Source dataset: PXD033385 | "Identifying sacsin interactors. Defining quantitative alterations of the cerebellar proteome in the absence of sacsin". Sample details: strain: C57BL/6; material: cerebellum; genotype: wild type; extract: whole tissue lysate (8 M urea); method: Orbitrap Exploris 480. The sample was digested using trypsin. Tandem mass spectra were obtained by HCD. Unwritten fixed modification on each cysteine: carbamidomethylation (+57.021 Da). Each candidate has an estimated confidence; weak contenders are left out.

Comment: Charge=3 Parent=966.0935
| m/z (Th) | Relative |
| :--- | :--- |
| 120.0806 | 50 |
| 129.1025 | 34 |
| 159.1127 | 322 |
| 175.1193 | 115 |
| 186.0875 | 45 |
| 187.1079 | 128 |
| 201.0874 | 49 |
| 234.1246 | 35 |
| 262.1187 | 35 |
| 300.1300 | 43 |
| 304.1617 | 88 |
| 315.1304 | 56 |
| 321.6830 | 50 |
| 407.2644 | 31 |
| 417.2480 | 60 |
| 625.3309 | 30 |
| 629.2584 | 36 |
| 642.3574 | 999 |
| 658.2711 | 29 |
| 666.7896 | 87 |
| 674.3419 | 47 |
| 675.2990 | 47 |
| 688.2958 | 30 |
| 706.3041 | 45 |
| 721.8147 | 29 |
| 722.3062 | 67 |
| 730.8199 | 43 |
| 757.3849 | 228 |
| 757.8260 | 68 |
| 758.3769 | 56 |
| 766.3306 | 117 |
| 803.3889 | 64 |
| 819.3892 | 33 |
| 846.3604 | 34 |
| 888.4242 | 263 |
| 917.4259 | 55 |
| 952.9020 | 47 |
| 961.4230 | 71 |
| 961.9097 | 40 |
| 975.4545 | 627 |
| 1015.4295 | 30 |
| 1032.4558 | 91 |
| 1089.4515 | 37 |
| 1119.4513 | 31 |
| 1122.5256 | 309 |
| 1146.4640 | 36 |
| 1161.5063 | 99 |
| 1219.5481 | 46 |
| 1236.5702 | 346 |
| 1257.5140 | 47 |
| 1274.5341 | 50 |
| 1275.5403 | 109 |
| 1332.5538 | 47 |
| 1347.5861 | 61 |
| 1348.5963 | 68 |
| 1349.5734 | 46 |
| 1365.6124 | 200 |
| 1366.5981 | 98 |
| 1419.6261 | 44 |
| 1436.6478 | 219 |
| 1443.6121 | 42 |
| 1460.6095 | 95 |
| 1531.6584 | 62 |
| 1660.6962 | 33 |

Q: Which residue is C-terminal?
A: R (arginine).

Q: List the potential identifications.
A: SVGSNKTENDENGQAENFSMDPQLER
How sure: confident, 99%

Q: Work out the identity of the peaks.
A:
immonium F 120.0806
a2 159.1127
y1 175.1193
GQ internal 186.0875
b2 187.1079
AE internal 201.0874
NF-28 internal 234.1246
NF internal 262.1187
NGQ internal 300.1300
y2 304.1617
AEN internal 315.1304
y5^2+ 321.6830
y3 417.2480
y5-17 625.3309
y5 642.3574
b13-17^2+ 658.2711
b13^2+ 666.7896
b7 674.3419
b14-18^2+ 721.8147
b14-17^2+ 722.3062
b14^2+ 730.8199
y6 757.3849
b15-17^2+ 757.8260
b15^2+ 766.3306
b8 803.3889
y7 888.4242
b9 917.4259
b18-17^2+ 952.9020
b18^2+ 961.4230
y8 975.4545
b10-17 1015.4295
b10 1032.4558
b21-17^2+ 1119.4513
y9 1122.5256
b11 1161.5063
y10-17 1219.5481
y10 1236.5702
b12-18 1257.5140
y22-18^2+ 1274.5341
b12 1275.5403
b13 1332.5538
y11-18 1347.5861
y11-17 1348.5963
y11 1365.6124
y12-17 1419.6261
y12 1436.6478
b14-17 1443.6121
b14 1460.6095
b15 1531.6584
b16 1660.6962

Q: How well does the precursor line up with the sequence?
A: A theoretical m/z of 966.0932 puts the error at +0.3 ppm.

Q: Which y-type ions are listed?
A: y1, y2, y3, y5, y6, y7, y8, y9, y10, y11 and y12.

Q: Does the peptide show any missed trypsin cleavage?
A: 1 missed: after K6.